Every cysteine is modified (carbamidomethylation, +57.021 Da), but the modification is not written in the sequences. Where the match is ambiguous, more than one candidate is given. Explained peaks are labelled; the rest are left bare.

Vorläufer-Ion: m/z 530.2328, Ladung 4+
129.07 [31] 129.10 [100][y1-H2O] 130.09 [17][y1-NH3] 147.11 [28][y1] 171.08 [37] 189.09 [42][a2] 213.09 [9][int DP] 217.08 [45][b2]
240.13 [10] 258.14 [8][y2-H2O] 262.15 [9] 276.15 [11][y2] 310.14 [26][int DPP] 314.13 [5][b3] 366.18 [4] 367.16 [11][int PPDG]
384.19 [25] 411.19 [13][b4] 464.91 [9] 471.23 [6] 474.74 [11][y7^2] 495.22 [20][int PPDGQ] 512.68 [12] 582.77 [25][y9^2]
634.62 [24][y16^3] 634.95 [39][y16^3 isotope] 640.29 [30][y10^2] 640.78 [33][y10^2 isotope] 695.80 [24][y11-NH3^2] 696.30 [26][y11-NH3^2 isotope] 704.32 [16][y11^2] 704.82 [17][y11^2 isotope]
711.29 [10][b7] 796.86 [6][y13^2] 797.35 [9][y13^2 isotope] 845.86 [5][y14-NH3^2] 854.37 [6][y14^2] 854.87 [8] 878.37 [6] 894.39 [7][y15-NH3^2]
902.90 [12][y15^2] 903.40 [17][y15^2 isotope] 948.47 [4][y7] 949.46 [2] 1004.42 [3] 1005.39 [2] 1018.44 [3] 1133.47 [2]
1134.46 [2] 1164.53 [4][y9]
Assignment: TDPPDGQQDSECNRNKEK
Certainty: 99%
Calculated mass: 2116.9080 Da | Error: -2.8 ppm | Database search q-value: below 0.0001 | Protein: Gamma-taxilin (TXLNG, Q9NUQ3) | Residues: 116-133 | Taxon: Homo sapiens | Stretches of unproven order: T1-D2, G6-Q7, S10-E11, C12-K16

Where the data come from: The material is from Homo sapiens. TurboID streptavidin pull-down gel bands; reduction, alkylation, in-gel trypsin digestion. Protein cleavage by trypsin. The method of fragmentation was HCD.